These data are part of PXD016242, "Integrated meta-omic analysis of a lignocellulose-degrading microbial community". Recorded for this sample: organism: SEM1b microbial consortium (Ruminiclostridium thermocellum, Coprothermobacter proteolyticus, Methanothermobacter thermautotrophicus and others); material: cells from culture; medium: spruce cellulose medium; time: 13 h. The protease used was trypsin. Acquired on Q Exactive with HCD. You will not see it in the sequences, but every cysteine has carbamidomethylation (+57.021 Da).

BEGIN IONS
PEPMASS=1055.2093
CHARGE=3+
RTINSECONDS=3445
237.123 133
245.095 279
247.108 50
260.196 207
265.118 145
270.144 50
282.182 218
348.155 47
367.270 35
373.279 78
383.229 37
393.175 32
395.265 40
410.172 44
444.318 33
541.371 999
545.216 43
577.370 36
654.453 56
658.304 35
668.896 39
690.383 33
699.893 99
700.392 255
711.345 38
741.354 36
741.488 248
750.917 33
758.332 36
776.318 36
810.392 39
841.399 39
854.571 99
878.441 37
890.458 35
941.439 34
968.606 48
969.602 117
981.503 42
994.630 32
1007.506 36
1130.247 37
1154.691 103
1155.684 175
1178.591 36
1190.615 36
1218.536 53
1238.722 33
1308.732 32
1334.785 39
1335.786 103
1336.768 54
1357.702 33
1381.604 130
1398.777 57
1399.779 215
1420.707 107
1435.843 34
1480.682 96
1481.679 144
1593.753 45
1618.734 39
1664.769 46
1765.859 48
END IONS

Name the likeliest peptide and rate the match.
YTYQ[Deamidated]FAEADKYVIATPM[Oxidation]WNLSIPAILK
Confidence: 90%

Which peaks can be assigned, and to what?
  237.123 a2
  245.095 int. PM[Oxidation]
  247.108 b2-18
  260.196 y2
  265.118 b2
  270.144 int. ATP
  282.182 int. IPA
  348.155 int. Q[Deamidated]FA
  373.279 y3
  383.229 int. IATP
  395.265 int. IPAI
  410.172 b3-18
  444.318 y4
  541.371 y5
  545.216 int. PM[Oxidation]WN
  654.453 y6
  658.304 int. PM[Oxidation]WNL
  699.893 y12^2
  741.488 y7
  854.571 y8
  968.606 y9
  1154.691 y10
  1218.536 b10
  1334.785 y12-64
  1381.604 b11
  1398.777 y12
  1480.682 b12
  1481.679 b12+i
  1593.753 b13
  1664.769 b14

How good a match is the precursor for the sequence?
The calculated m/z comes out at 1055.2069, for an error of +2.3 ppm.